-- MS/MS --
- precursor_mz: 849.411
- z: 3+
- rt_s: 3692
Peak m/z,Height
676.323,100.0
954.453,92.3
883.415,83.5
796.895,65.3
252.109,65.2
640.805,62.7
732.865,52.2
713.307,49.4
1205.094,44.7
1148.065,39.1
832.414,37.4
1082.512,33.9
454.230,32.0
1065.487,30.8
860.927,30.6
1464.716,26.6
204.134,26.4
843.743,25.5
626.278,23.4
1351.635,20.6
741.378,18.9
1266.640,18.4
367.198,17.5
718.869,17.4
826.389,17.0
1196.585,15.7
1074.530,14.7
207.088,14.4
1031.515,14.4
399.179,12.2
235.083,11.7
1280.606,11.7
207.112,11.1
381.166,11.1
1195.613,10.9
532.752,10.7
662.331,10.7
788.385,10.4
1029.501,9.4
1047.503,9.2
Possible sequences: {"HNFSPRPETVDALQAGLSGDSYGK": "70%", "HNFSPRPESVEALQAGLSGDSYGK": "30%"}
Observed mass: 2545.211 Da
Fragment ions (top candidate): 204.134: y2 | 235.083: b2-17 | 252.109: b2 | 367.198: y3 | 381.166: b3-18 | 399.179: b3 | 454.230: y4 | 532.752: y11-18^2+ | 626.278: y6 | 640.805: b11^2+ | 676.323: b12^2+ | 713.307: y7 | 732.865: b13^2+ | 788.385: b14-17^2+ | 796.895: b14^2+ | 826.389: y8 | 832.414: b15^2+ | 843.743: prec-17^3+ | 860.927: b16^2+ | 883.415: y9 | 954.453: y10 | 1065.487: y11-17 | 1074.530: y21^2+ | 1082.512: y11 | 1148.065: y22^2+ | 1196.585: y23-17^2+ | 1205.094: y23^2+ | 1266.640: y13 | 1280.606: b11 | 1351.635: b12 | 1464.716: b13

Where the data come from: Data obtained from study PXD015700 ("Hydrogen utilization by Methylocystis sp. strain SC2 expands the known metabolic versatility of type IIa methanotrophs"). In terms of species, the sample is from Methylocystis hydrogenophila. Experimental condition: strain: SC2; material: cells. The peptides result from digestion with trypsin. Run on Q Exactive.